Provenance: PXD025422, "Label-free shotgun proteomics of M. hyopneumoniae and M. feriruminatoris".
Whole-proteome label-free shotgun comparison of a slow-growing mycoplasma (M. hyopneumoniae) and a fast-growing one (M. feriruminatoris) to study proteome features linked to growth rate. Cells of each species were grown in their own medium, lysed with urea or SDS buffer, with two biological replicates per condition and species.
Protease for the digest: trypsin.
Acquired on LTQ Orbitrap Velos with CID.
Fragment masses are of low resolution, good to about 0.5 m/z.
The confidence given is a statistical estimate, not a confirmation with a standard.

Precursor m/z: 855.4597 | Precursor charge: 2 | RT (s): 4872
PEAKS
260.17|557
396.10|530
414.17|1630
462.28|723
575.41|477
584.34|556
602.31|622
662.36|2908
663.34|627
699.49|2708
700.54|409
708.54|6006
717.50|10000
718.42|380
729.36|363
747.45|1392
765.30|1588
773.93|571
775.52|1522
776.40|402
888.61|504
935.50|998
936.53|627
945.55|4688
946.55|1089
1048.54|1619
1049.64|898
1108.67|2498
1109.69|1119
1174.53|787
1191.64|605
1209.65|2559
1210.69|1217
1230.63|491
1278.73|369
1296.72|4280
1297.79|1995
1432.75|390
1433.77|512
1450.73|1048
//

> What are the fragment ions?
260.17 y2, 396.10 b3-H2O, 414.17 b3, 462.28 y4, 575.41 y5, 584.34 b5-H2O, 602.31 b5, 662.36 y6, 663.34 y6 13C, 708.54 y13-H2O^2, 717.50 y13^2, 747.45 b6-H2O, 765.30 b6, 773.93 y14^2, 775.52 y7, 776.40 y7 13C, 888.61 y8, 935.50 b8, 936.53 b8 13C, 945.55 y9, 946.55 y9 13C, 1048.54 b9, 1049.64 b9 13C, 1108.67 y10, 1109.69 y10 13C, 1191.64 y11-H2O, 1209.65 y11, 1210.69 y11 13C, 1230.63 b11-H2O, 1278.73 y12-H2O, 1296.72 y12, 1297.79 y12 13C, 1432.75 b13-H2O, 1433.77 y13, 1450.73 b13

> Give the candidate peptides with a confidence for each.
YLHSTYGLISLSDIK (99%)